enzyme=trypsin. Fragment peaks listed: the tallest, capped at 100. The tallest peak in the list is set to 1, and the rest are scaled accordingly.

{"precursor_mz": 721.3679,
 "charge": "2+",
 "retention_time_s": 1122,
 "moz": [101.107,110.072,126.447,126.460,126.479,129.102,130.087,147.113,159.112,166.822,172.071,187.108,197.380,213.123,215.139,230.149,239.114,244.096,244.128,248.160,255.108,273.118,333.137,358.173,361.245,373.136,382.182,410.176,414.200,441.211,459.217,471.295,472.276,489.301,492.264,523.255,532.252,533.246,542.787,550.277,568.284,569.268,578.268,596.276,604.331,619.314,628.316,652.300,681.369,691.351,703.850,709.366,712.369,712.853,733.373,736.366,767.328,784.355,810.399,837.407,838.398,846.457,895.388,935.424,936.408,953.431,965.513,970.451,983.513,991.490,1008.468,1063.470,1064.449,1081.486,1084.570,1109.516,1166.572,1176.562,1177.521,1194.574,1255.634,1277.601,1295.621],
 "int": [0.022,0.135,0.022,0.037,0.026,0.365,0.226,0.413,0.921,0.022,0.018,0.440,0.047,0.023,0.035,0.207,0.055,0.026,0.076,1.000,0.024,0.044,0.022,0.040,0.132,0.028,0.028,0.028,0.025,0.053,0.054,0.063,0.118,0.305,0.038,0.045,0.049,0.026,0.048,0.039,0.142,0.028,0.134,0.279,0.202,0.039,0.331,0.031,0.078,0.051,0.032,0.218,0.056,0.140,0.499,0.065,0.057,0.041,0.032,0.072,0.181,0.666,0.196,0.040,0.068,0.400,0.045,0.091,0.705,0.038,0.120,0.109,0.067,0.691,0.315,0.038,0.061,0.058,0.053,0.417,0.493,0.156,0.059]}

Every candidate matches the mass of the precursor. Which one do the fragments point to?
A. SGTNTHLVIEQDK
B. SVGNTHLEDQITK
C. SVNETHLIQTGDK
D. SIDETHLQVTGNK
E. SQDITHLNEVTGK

Choice B (SVGNTHLEDQITK). Matching the b and y ions to the spectrum gives 3 for A, 24 for B, 5 for C, 2 for D and 2 for E.

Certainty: 0.99
Assignments: 101.107 (imm K) | 110.072 (imm H) | 129.102 (y1-H2O) | 130.087 (y1-NH3) | 147.113 (y1) | 159.112 (a2) | 172.071 (int(GN)) | 187.108 (b2) | 215.139 (int(IT)) | 230.149 (y2-H2O) | 239.114 (int(TH)) | 244.128 (b3) | 248.160 (y2) | 255.108 (int(GNT-H2O)) | 273.118 (int(GNT)) | 358.173 (b4) | 361.245 (y3) | 373.136 (int(EDQ)) | 410.176 (int(GNTH)) | 441.211 (b5-H2O) | 459.217 (b5) | 471.295 (y4-H2O) | 472.276 (y4-NH3) | 489.301 (y4) | 492.264 (y8^2) | 532.252 (b10-H2O^2) | 542.787 (y9^2) | 568.284 (a6) | 578.268 (b6-H2O) | 596.276 (b6) | 604.331 (y5) | 619.314 (y11-H2O^2) | 628.316 (y11^2) | 681.369 (a7) | 691.351 (b7-H2O) | 709.366 (b7) | 712.369 (precursor-H2O^2) | 712.853 (precursor-NH3^2) | 733.373 (y6) | 838.398 (b8) | 846.457 (y7) | 935.424 (b9-H2O) | 936.408 (b9-NH3) | 953.431 (b9) | 965.513 (y8-H2O) | 983.513 (y8) | 1063.470 (b10-H2O) | 1064.449 (b10-NH3) | 1081.486 (b10) | 1084.570 (y9) | 1166.572 (a11) | 1176.562 (b11-H2O) | 1194.574 (b11) | 1255.634 (y11) | 1277.601 (b12-H2O) | 1295.621 (b12)